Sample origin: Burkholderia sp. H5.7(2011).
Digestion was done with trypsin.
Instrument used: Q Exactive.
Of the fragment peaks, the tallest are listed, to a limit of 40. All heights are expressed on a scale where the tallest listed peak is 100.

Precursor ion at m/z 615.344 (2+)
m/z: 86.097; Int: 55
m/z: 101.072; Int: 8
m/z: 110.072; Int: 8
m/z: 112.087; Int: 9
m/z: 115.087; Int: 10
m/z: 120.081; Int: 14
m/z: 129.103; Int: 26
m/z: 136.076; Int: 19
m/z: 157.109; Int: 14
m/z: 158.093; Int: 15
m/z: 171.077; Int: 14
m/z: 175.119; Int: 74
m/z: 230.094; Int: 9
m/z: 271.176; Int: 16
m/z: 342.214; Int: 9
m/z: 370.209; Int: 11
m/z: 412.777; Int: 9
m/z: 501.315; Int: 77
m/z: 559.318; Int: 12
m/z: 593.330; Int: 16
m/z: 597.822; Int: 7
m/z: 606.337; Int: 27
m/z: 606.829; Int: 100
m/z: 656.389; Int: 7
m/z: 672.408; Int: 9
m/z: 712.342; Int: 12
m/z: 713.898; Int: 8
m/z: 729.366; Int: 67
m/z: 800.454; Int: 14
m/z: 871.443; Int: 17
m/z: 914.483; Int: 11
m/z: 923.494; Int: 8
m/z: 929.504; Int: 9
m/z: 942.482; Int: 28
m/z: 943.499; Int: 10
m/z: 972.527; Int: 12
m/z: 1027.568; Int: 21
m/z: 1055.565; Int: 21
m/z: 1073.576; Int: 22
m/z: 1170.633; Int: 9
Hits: {"RTGWLDAAALR": "99%"}
PTMs: none; Chemical formula: C54H88N18O15; Calculated mass: 1228.6677 Da; Backbone bonds with an ion: 6 of 10; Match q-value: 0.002; Measured neutral mass: 1228.673 Da; Order not shown by the fragments: G3-D6
Annotated peaks: 86.097 immonium L/I; 112.087 immonium R-17; 157.109 y1-18; 158.093 y1-17; 175.119 y1; 271.176 y2-17; 342.214 y3-17; 501.315 y5; 606.337 parent-18^2; 606.829 parent-17^2; 712.342 b6-17; 729.366 b6; 871.443 b8; 914.483 a9; 942.482 b9; 972.527 y9; 1027.568 a10; 1055.565 b10; 1073.576 y10